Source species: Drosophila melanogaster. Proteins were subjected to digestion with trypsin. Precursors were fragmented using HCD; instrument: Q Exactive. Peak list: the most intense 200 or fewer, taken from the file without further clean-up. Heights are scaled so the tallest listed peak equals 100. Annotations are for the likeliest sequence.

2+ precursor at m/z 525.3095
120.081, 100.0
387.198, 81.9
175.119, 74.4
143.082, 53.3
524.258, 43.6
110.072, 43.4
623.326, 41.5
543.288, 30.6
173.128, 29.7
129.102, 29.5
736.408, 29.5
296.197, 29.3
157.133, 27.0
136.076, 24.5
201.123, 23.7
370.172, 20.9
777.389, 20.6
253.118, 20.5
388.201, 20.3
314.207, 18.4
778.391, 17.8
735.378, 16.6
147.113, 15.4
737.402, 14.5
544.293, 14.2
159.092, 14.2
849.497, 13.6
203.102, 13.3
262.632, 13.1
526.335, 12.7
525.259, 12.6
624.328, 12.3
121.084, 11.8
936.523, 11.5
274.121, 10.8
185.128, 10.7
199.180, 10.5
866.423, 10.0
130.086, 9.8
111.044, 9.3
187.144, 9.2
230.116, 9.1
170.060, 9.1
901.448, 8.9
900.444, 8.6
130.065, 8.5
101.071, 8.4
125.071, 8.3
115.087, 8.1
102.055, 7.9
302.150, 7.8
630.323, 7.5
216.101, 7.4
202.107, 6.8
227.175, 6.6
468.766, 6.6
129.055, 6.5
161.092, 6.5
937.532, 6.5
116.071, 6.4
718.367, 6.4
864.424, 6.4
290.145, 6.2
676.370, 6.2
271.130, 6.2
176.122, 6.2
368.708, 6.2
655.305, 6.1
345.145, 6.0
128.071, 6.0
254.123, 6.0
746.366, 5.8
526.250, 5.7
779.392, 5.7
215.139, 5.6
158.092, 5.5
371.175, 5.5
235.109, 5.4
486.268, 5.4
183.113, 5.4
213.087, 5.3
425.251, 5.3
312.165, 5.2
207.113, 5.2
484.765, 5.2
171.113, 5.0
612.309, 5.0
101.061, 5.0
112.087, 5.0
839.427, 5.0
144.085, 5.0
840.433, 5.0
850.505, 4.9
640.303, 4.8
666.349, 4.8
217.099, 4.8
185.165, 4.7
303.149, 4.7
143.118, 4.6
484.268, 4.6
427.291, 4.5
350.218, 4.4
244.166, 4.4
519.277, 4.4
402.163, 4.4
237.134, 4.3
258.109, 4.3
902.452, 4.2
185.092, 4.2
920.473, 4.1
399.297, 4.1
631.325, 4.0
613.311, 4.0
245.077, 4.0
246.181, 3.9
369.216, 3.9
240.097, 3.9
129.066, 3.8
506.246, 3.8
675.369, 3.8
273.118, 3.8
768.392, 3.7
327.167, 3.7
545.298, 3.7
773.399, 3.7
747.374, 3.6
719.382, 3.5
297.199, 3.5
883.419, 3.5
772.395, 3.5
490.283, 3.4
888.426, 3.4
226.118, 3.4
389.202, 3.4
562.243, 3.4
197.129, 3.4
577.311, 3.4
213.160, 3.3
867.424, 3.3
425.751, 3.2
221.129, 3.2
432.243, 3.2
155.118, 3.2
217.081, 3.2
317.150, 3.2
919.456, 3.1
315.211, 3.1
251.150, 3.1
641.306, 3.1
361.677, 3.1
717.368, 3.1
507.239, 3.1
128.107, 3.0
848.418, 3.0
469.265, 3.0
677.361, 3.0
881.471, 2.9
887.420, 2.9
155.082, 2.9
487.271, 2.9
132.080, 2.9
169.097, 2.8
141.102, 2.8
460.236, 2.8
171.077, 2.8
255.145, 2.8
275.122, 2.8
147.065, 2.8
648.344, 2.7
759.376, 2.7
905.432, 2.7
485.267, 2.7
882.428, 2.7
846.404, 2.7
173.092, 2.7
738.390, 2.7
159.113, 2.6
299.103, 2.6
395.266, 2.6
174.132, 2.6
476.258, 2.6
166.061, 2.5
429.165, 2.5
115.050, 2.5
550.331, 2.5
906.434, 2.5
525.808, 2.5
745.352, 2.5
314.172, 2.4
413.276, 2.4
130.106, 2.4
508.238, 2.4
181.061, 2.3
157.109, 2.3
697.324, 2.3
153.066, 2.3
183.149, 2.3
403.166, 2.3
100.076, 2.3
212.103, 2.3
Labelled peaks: 175.119 -> y1 +R; 290.145 -> y2 +D; 387.198 -> y3 +P; 262.632 -> y4²⁺ +H; 623.326 -> y5 +V; 312.165 -> y5²⁺; 736.408 -> y6 +L; 368.708 -> y6²⁺; 849.497 -> y7 +L; 425.251 -> y7²⁺; 936.523 -> y8 +S; 468.766 -> y8²⁺; 201.123 -> b2 +LS; 314.207 -> b3 +L; 427.291 -> b4 +L; 157.109 -> y1-H2O; 158.092 -> y1-NH3; 273.118 -> y2-NH3; 370.172 -> y3-NH3; 506.246 -> y4-H2O; 719.382 -> y6-NH3; 183.113 -> b2-H2O; 296.197 -> b3-H2O; 173.128 -> a2; 399.297 -> a4; 350.218 -> int. LVH; 413.276 -> int. SLLV; 110.072 -> imm. H; 112.087 -> imm. R-NH3; 174.132 -> a2 13C; 176.122 -> y1 13C; 297.199 -> b3-H2O 13C; 315.211 -> b3 13C; 371.175 -> y3-NH3 13C; 388.201 -> y3 13C; 389.202 -> y3 13C2; 425.751 -> y7²⁺ 13C; 469.265 -> y8²⁺ 13C; 624.328 -> y5 13C; 850.505 -> y7 13C; 937.532 -> y8 13C
Sequence: LSLLVHPDR
Probability correct: 0.99
Other possibilities: none
Chemical formula: C47H80N14O13
Explained intensity: 34%
Backbone bonds with an ion: 8 of 8
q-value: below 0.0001
Source protein: J domain-containing protein CG6693 (CG6693, Q9VGR7)
Residues: 38-46
Observed mass: 1048.604 Da
Stretches of unproven order: none